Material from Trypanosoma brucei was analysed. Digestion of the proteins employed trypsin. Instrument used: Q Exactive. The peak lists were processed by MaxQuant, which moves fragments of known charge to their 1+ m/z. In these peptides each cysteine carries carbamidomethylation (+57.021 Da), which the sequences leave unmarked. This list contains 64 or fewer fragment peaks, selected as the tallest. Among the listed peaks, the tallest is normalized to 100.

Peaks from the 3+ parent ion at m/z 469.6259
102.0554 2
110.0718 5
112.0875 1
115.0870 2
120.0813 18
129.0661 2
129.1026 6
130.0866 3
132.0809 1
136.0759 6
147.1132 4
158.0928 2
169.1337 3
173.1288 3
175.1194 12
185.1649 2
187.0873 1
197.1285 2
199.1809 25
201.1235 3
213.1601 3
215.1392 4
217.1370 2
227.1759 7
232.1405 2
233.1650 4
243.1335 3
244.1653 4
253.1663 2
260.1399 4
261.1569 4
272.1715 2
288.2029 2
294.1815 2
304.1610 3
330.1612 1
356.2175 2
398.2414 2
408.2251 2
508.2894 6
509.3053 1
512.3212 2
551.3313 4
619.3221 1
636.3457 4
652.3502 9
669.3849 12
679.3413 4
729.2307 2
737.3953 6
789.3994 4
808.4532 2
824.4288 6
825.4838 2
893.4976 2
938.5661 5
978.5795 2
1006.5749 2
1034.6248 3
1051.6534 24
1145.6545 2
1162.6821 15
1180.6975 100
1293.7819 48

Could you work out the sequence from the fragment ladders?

Precursor m/z = 469.6259, charge = 3+, neutral mass = 1405.856 Da.

Reading the y ions from the C-terminus, with water plus a proton (19.018) as the start:
y1 175.1194: +156.1016 = R
y2 288.2029: +113.0835 = L/I
y(n) 669.3849: +381.1820 = an unassigned stretch
y(n) 825.4838: +156.0989 = R
y(n) 938.5661: +113.0823 = L/I
y(n) 1051.6534: +113.0873 = L/I
y(n) 1180.6975: +129.0441 = E
y(n) 1293.7819: +113.0844 = L/I
Subtract the last y ion from the whole peptide (MH+): 113.08 = L/I

b ladder as read from the N-terminus, with a proton (1.007) as the base:
b2 227.1759: +226.1686 = perhaps L/I + L/I
b3 356.2175: +129.0416 = E

Together the steps give LLELLR{381.1820}LR, with each open stretch written as its mass. L is written for L/I.

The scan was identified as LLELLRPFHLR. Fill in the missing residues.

381.1820 = PFH (calculated 381.180)
Its calculated mass is 1405.856 Da, and the precursor gives 1405.856.

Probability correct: 0.99
Explained peaks: 1180.6975 -> y9; 1293.7819 -> y10; 199.1809 -> a2; 1051.6534 -> y8; 120.0813 -> imm(F); 1162.6821 -> y9-H2O; 175.1194 -> y1; 669.3849 -> y5; 227.1759 -> b2; 938.5661 -> y7; 110.0718 -> imm(H); 551.3313 -> b9-H2O^2; 215.1392 -> int LE-CO; 243.1335 -> int LE; 1034.6248 -> y8-NH3; 808.4532 -> y6-NH3; 158.0928 -> y1-NH3; 288.2029 -> y2; 825.4838 -> y6; 356.2175 -> b3; 102.0554 -> imm(E); 512.3212 -> int ELLR; 112.0875 -> imm(R-NH3)